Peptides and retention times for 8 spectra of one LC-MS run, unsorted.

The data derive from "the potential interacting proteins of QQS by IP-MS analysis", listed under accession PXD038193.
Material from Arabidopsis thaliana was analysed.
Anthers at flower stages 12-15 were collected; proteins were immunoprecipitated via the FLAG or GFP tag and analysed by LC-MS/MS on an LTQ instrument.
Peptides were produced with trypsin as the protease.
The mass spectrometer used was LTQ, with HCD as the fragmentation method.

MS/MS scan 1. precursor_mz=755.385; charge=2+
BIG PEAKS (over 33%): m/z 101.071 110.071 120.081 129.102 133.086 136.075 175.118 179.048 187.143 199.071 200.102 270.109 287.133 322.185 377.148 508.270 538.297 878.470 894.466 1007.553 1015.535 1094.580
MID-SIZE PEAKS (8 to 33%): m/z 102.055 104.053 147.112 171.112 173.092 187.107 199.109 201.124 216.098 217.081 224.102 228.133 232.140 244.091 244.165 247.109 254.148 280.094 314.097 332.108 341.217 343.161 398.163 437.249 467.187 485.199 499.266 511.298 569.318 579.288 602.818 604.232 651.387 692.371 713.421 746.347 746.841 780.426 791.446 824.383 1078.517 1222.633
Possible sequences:
  ESAQSLNELTYVR | highly likely, 90%
Ions assigned: y9 (1094.580), y7 (894.466), imm. Y (136.075), y1 (175.118), imm. Q (101.071), internal SAQ (287.133), y8 (1007.553), y4 (538.297), b3-H2O (270.109), b2-H2O (199.071), y5 (651.387), y6 (780.426), y3 (437.249), a1 (102.055), b4-H2O (398.163), b2 (217.081), y10 (1222.633), y10-H2O^2+ (602.818), b5-H2O (485.199)
RT: 32.6 min

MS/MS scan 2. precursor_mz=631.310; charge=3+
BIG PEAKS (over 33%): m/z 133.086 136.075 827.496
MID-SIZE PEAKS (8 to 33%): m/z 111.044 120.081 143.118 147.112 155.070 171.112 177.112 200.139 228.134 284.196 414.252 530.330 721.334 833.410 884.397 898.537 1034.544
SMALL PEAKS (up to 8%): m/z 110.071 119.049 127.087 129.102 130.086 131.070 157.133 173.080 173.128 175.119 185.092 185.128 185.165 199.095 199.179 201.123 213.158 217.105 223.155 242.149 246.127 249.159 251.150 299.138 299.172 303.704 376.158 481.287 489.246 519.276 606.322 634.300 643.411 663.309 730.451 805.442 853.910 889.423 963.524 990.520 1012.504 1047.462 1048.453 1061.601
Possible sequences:
  FNNLIGSVYYSDGDTVK | almost certain, 99%
Ions assigned: imm. Y (136.075), imm. F (120.081), y7 (721.334), y8 (884.397), y1 (147.112), y1-H2O (129.102), y5 (519.276), b4 (489.246), y1-NH3 (130.086), y6 (634.300), y9 (1047.462), b3 (376.158)
Further peaks fit a co-eluting peptide: AVLYGSGNAYAPSLGLAAAK (3+, m/z 632.01): b2 (171.112), b3 (284.196), y6 (530.330), y7 (643.411), y9 (827.496), b9 (833.410), y10 (898.537), y11 (1061.601)
RT: 43.0 min

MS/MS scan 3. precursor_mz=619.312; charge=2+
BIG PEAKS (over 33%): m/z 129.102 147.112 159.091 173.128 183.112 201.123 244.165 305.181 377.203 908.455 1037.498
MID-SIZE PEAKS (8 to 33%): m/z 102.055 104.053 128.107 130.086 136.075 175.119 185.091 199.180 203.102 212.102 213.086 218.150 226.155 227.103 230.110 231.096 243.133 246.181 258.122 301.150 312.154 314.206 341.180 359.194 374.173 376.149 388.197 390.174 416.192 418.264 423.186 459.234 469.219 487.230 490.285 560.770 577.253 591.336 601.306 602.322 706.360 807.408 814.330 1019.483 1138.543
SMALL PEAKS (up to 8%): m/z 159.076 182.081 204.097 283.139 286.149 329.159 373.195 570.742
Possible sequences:
  VTETTDTITEK | almost certain, 99%
Ions assigned: a2 (173.128), b2 (201.123), y1-H2O (129.102), y8 (908.455), y9 (1037.498), b2-H2O (183.112), y1 (147.112), y3 (377.203), y7 (807.408), b3-H2O (312.154), y10 (1138.543), y5 (591.336), y6 (706.360), y3-H2O (359.194), imm. E (102.055), y9-H2O (1019.483), y1-NH3 (130.086), y4 (490.285), y10-H2O^2+ (560.770)
RT: 10.7 min

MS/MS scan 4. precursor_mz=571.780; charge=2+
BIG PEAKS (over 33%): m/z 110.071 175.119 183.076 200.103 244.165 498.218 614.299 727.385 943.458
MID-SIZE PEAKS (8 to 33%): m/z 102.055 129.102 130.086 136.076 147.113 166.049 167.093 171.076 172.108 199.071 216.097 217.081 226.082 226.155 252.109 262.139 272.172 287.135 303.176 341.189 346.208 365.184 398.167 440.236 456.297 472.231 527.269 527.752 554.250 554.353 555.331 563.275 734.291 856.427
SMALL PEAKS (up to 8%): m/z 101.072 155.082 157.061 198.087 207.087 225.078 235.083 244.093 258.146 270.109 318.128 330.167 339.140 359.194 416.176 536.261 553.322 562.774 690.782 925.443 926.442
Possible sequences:
  AQSELSSHQR | almost certain, 99%
Ions assigned: y8 (943.458), imm. H (110.071), b2 (200.103), y5 (614.299), b2-NH3 (183.076), y1 (175.119), y6 (727.385), y4 (527.269), internal QS (216.097), y7 (856.427), y8^2+ (472.231), imm. E (102.055), y9-NH3^2+ (527.752), internal SE-H2O (199.071), b3 (287.135), y2 (303.176), internal SE (217.081), y3 (440.236), b4-H2O (398.167), precursor-H2O^2+ 13C (563.275), a2 (172.108), y8-H2O 13C (926.442), y8-H2O (925.443), imm. Q (101.072), b4 (416.176), precursor-H2O^2+ (562.774), y9^2+ (536.261), internal QS-H2O (198.087), internal SEL (330.167), b3-NH3 (270.109)
RT: 6.9 min

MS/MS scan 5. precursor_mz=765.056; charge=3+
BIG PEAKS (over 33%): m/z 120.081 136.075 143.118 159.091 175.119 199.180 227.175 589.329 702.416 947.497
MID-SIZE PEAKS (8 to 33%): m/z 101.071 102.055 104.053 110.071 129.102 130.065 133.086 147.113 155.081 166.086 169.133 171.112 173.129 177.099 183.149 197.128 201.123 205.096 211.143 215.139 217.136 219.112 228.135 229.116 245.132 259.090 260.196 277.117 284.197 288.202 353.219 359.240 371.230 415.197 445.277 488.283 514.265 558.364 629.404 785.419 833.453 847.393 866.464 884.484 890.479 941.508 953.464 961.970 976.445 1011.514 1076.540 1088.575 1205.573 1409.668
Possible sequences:
  LIGSPPGYVGFEEGGMLTEAIR | almost certain, 99%
Ions assigned: imm. F (120.081), y5 (589.329), y6 (702.416), a2 (199.180), y9 (947.497), imm. Y (136.075), y1 (175.119), b2 (227.175), internal IG-CO (143.118), y4 (488.283), imm. M (104.053), y10 (1076.540), y8 (890.479), imm. E (102.055), y18^2+ (961.970), b8 (785.419), y3 (359.240), internal IG (171.112), b4 (371.230), y7 (833.453), internal PPGYV (514.265), y11 (1205.573), internal GF (205.096), b10 (941.508), b9 (884.484), y2 (288.202), internal PG (155.081), internal FE (277.117), internal LT-H2O (197.128), internal PPGY (415.197), internal ML (245.132), b3 (284.197), internal EE (259.090), internal LT (215.139), b4-H2O (353.219), internal ML-CO (217.136), b11 (1088.575), y13 (1409.668)
RT: 52.0 min

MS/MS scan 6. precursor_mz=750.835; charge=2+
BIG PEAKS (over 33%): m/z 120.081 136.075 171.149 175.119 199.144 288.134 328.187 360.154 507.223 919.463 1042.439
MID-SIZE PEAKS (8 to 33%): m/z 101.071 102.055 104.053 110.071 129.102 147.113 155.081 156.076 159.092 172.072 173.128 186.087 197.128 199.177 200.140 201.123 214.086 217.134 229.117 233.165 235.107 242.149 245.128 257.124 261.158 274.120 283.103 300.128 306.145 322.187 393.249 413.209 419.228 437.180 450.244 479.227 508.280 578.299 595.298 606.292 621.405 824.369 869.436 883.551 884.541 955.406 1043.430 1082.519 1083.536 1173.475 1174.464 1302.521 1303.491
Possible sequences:
  VVEMSMNDSWFR | almost certain, 99%
Ions assigned: a2 (171.149), imm. F (120.081), b2 (199.144), y8 (1042.439), y1 (175.119), b3 (328.187), y10 (1302.521), y9 (1173.475), y6 (824.369), imm. W (159.092), y4 (595.298), imm. M (104.053), imm. E (102.055), y7 (955.406), y2 (322.187)
RT: 46.5 min

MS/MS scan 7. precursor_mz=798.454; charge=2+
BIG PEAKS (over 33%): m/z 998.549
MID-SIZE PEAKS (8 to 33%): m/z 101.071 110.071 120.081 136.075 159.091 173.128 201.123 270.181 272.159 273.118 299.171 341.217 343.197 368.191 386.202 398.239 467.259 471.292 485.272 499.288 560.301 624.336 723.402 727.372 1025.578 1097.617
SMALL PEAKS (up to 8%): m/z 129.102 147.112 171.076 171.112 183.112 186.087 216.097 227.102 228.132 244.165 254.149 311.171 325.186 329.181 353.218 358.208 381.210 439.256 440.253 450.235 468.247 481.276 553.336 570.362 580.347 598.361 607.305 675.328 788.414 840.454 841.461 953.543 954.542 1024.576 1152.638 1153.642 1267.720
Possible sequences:
  LSQGLVPILDNAVEK | almost certain, 99%
Ions assigned: y9 (998.549), b4 (386.202), y10 (1097.617), internal QGL (299.171), imm. Q (101.071), b2 (201.123), b4-H2O (368.191), b5 (499.288), a5 (471.292), internal QGLV (398.239), a2 (173.128), internal GLV (270.181), y5 (560.301), internal SQG (273.118), internal PILDNA (624.336), b6-H2O (580.347), internal SQ (216.097), y1 (147.112), b3-H2O (311.171), y7 (788.414), internal GL (171.112), y1-H2O (129.102), a4 (358.208), internal QG (186.087), internal PILD (439.256), b2-H2O (183.112), y12 (1267.720), b5-H2O (481.276), b3 (329.181), y6 (675.328)
RT: 49.7 min

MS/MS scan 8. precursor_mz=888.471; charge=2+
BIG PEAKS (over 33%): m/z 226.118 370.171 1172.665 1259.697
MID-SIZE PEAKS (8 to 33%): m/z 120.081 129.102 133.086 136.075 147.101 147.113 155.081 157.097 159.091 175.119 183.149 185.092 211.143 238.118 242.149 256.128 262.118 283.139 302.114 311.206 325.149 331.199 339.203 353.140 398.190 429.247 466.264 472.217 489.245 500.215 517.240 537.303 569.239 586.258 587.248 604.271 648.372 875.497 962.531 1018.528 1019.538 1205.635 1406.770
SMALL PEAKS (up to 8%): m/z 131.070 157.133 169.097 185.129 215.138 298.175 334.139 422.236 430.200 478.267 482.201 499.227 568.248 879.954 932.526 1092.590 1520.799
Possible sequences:
  SPANFSPLSPITFLER | almost certain, 99%
Ions assigned: y10 (1172.665), y11 (1259.697), b4 (370.171), b2 (185.092), y7 (875.497), b3 (256.128), b5 (517.240), a2 (157.097), imm. F (120.081), y8 (962.531), internal PAN (283.139), y1 (175.119), a5 (489.245), b3-H2O (238.118), y12 (1406.770), b5-NH3 (500.215), b6 (604.271), internal PL-CO (183.149), b6-NH3 (587.248), b6-H2O (586.258), internal PL (211.143), internal NF (262.118), precursor-NH3^2+ (879.954), y13 (1520.799), internal IT (215.138), b5-H2O (499.227), internal PA (169.097), internal SPL (298.175)
RT: 54.0 min